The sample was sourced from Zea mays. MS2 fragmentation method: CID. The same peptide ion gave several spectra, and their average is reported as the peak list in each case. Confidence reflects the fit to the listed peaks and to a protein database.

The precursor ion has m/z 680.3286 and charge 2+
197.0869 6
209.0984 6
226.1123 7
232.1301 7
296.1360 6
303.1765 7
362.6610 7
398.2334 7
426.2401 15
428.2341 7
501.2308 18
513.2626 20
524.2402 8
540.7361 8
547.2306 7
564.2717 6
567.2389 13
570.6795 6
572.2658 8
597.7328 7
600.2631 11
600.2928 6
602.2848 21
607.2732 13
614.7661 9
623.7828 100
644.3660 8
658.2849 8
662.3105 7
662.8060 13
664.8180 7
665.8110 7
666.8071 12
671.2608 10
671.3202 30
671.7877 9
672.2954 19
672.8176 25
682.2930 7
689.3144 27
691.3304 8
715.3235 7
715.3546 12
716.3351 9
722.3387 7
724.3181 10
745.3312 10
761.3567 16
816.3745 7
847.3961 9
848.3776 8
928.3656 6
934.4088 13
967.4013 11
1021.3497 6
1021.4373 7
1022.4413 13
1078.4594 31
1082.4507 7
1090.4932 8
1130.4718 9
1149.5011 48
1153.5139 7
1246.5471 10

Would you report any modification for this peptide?
No, nothing to report.

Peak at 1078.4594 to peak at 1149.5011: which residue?
The gap is 71.0417, which matches alanine (A), residue mass 71.0371.

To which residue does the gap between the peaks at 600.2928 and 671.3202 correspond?
Peak-to-peak difference 71.0274; matches alanine (A), residue mass 71.0371.

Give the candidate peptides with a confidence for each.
{"LPAGSSSASTGPDGR": 0.99}

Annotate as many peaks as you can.
226.1123: PAG internal
398.2334: a5+
426.2401: b5+
501.2308: y5+
513.2626: b6+
600.2928: b7+
602.2848: y6+
614.7661: y14-H2O++
623.7828: y14++
671.3202: b8+
672.2954: y7-NH3+
689.3144: y7+
847.3961: y9+
934.4088: y10+
1021.4373: y11+
1078.4594: y12+
1149.5011: y13+
1246.5471: y14+

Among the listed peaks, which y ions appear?
y5, y6, y7, y9, y10, y11, y12, y13 and y14.

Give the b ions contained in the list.
b5, b6, b7 and b8.